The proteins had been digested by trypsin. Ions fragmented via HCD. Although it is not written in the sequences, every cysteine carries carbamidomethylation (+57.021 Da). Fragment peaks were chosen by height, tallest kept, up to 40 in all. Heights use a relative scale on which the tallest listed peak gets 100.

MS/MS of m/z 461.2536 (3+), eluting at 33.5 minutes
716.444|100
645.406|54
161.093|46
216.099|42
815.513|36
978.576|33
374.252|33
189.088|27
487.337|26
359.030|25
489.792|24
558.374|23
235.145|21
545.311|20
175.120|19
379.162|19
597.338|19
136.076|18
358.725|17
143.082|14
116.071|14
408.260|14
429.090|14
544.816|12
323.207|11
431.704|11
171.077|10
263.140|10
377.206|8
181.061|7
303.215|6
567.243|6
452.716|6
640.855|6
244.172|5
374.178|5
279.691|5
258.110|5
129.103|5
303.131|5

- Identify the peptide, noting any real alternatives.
  TSSQYVASAIAKR (99%)

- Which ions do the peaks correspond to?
  y1 = 175.12; y2 = 303.22; y3 = 374.25; y4 = 487.34; y4 2+ = 244.17; y5 = 558.37; y5 2+ = 279.69; y6 = 645.41; y6 2+ = 323.21; y7 = 716.44; y7 2+ = 358.73; y8 = 815.51; y8 2+ = 408.26; y9 = 978.58; y9 2+ = 489.79; y11 2+ = 597.34; y12 2+ = 640.86; b2 = 189.09; b5 = 567.24; y10-H2O 2+ = 544.82; y10-NH3 2+ = 545.31; b2-H2O = 171.08; b3-H2O = 258.11; a2 = 161.09; int(SQ) = 216.10; int(YV-CO) = 235.15; int(YV) = 263.14; int(SSQ) = 303.13; int(SQY) = 379.16; imm. Y = 136.08

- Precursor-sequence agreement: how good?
  Computed m/z 461.2527, giving +2.1 ppm error.

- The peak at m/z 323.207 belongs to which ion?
  The peak at m/z 323.207 is assigned to y6 2+, which represents the last 6 residues (SAIAKR), charge 2+.

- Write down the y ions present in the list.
  y1, y2, y3, y4, y5, y6, y7, y8, y9, y11 and y12.